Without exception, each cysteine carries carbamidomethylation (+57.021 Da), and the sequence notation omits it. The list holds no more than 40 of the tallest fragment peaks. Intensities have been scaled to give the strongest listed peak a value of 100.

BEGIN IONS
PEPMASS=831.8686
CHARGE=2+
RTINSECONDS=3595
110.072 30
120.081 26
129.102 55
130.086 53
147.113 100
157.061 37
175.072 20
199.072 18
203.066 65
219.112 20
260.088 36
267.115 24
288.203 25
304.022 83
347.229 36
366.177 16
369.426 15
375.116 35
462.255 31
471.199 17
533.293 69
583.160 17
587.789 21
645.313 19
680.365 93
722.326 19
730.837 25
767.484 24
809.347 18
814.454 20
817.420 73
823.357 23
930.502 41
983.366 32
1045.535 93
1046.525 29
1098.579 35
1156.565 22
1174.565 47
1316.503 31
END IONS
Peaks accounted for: [(147.113, "y1 +K"), (347.229, "y3 +TV"), (462.255, "y4 +D"), (533.293, "y5 +A"), (680.365, "y6 +F"), (817.420, "y7 +H"), (930.502, "y8 +L"), (1045.535, "y9 +D"), (1174.565, "y10 +E"), (587.789, "y10++"), (730.837, "y13++ +GDN"), (203.066, "b2 +SD"), (260.088, "b3 +G"), (375.116, "b4 +D"), (983.366, "b9"), (1316.503, "b12 +FAD"), (129.102, "y1-H2O"), (130.086, "y1-NH3"), (1156.565, "y10-H2O"), (722.326, "y13-NH3++"), (175.072, "a2"), (823.357, "p-NH3++"), (219.112, "int(FA)"), (366.177, "int(DLH)"), (471.199, "int(HFAD)"), (110.072, "Imm-H"), (120.081, "Imm-F")]
Top candidate: SDGDNEDLHFADTVK [0.99]
Mods: none
Molecular formula: C69H103N19O29
Monoisotopic mass: 1661.7169 Da
Precursor error: +3.4 ppm
Backbone bonds with an ion: 12 of 14
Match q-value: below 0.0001
Protein: Fumarate reductase flavoprotein subunit (frdA, A0AAI8MPC7)
Precursor neutral mass: 1661.723 Da
Residues the ladder does not order: S1-D2, T13-V14

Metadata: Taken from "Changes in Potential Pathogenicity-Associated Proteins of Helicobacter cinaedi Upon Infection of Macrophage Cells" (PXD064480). The sample was taken from Helicobacter cinaedi CCUG 18818 = ATCC BAA-847. Bacterial cells lysed in SDS/urea, reduced with DTT, alkylated with iodoacetamide, trypsin digested, StageTip desalted; nanoLC on 50 cm C18 column, Q Exactive HF-X DDA top-15 HCD; Mascot and X! Tandem search. Recorded for this sample: strain: ATCC BAA-847. The proteins were cleaved with trypsin.